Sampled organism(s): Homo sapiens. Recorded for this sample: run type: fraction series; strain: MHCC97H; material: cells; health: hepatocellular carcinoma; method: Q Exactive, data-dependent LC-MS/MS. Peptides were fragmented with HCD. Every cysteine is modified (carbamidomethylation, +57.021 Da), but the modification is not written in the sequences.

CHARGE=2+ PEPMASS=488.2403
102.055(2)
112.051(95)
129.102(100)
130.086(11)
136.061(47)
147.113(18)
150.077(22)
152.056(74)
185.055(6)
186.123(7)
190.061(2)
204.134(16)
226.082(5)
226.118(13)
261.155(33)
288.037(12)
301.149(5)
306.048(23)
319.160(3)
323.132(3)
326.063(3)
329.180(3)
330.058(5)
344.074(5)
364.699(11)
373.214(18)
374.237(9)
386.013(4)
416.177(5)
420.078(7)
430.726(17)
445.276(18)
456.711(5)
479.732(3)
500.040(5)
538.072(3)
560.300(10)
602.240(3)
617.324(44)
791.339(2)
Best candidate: DDKGN[Deamidated]AIGGK [high]
Molecular formula: C39H66N12O17
Matched intensity: 48%
Cleavages seen: 9 of 9
Protein: Aldo-keto reductase family 1 member B10 (AKR1B10, O60218)
Observed mass: 974.466 Da
Stretches of unproven order: none
Annotation: y1 = 147.113, y2 = 204.134, y3 = 261.155, y4 = 374.237, y5 = 445.276, y6 = 560.300, y7 = 617.324, y8^2 = 373.214, y9^2 = 430.726, b4 = 416.177, b6 = 602.240, y1-H2O = 129.102, y1-NH3 = 130.086, y2-H2O = 186.123, y8-NH3^2 = 364.699, precursor-NH3^2 = 479.732, internal DKG = 301.149